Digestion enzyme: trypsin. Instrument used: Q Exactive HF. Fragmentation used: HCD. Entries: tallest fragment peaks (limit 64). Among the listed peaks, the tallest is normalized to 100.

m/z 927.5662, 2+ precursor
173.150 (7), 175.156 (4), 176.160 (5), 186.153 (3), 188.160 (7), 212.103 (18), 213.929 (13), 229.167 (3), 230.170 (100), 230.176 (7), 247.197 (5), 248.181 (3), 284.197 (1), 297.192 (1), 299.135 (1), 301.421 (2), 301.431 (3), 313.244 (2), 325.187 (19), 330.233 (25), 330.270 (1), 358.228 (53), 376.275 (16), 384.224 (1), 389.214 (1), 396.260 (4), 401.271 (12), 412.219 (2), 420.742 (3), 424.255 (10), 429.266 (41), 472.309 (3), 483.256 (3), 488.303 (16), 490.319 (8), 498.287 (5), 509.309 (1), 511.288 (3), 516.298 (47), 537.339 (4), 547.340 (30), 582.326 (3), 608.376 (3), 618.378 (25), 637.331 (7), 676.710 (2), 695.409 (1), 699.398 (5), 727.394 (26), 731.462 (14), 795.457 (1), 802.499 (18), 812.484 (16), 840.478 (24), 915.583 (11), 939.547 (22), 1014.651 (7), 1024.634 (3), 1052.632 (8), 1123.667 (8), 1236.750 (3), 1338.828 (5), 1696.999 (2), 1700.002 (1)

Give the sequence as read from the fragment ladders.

In neutral form, the 2+ precursor at m/z 927.5662 has a mass of 1853.118 Da.

From a start of water plus a proton (19.018), the y ions read from the C-terminal end:
y1 376.275: +357.257 = K(+229.16)
y2 490.319: +114.044 = N
y3 547.340: +57.021 = G
y4 618.378: +71.038 = A
y5 731.462: +113.084 = L/I
y6 802.499: +71.037 = A
y7 915.583: +113.084 = L/I
y8 1014.651: +99.068 = V
y ion 1338.828: +324.177 = an open gap
MH+ - last y ion: 515.30 = an open gap

Reading the b ions from the N-terminus, with a proton (1.007) as the start:
b1 358.228: +357.221 = Q with the terminal +229.16
b2 429.266: +71.038 = A
b3 516.298: +87.032 = S
b5 727.394: +211.096 = perhaps N + P (order unknown)
b6 840.478: +113.084 = L/I
b7 939.547: +99.069 = V
b8 1052.632: +113.085 = L/I
b9 1123.667: +71.035 = A
b10 1236.750: +113.083 = L/I

What the steps support is (+229.16)-QAS<gap 211.096>LVLALAGNK(+229.16); they leave the rest open. Each L may be isoleucine.

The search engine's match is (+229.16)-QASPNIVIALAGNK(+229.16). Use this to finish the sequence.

211.096 = PN (calculated 211.096)
Its calculated mass is 1853.114 Da, and the precursor gives 1853.118.

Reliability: 0.99
Assignments:
* 212.10 = int PN
* 230.17 = intact tag
* 284.20 = int VIA
* 299.14 = int SPN
* 325.19 = int PNI
* 330.23 = a1
* 358.23 = b1
* 376.28 = y1
* 401.27 = a2
* 412.22 = int SPNI
* 424.26 = int PNIV
* 429.27 = b2
* 472.31 = y2-H2O
* 488.30 = a3
* 490.32 = y2
* 498.29 = b3-H2O
* 516.30 = b3
* 537.34 = int PNIVI
* 547.34 = y3
* 608.38 = int PNIVIA
* 618.38 = y4
* 699.40 = a5
* 727.39 = b5
* 731.46 = y5
* 802.50 = y6
* 812.48 = a6
* 840.48 = b6
* 915.58 = y7
* 939.55 = b7
* 1014.65 = y8
* 1024.63 = a8
* 1052.63 = b8
* 1123.67 = b9
* 1236.75 = b10
* 1338.83 = y11